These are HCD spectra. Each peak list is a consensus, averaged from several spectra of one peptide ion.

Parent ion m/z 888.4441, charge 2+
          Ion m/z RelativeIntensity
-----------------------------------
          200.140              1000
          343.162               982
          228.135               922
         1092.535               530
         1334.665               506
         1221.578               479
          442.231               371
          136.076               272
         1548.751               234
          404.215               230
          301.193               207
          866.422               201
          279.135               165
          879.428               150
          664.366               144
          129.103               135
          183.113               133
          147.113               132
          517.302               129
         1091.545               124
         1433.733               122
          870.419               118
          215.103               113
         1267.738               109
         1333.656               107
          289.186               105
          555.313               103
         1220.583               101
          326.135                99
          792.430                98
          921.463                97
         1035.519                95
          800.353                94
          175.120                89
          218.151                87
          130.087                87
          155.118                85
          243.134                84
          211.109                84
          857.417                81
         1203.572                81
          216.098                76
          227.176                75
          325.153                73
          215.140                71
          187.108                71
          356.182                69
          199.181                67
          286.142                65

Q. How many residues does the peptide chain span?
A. Its length is 16 residues.

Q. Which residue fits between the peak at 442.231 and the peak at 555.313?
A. They sit 113.082 apart, and that matches leucine or isoleucine (L/I) (residue mass 113.084).

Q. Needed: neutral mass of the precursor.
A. 1774.874 Da, which is the difference m/z − 1.00728 multiplied by 2.

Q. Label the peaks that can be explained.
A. y_1 = 147.113; y_2 = 218.151; y_3 = 289.186; y_4 = 404.215; y_5 = 517.302; y_6 = 664.366; y_7 = 792.430; y_8 = 921.463; y_9 = 1035.519; y_10 = 1092.535; y_11 = 1221.578; y_12 = 1334.665; y_13 = 1433.733; y_14 = 1548.751; b_2 = 228.135; b_3 = 343.162; b_4 = 442.231; b_5 = 555.313; y_1-H2O = 129.103; y_1-NH3 = 130.087; y_11-H2O = 1203.572; b_2-NH3 = 211.109; b_3-H2O = 325.153; b_3-NH3 = 326.135; a_2 = 200.140; internal DV-CO = 187.108; internal DV = 215.103; internal LE-CO = 215.140; internal LE = 243.134

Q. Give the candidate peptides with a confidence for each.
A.
  NIDVLEGNEQFIN[Deamidated]AAK - 0.99

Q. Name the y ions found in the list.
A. y1, y2, y3, y4, y5, y6, y7, y8, y9, y10, y11, y12, y13 and y14.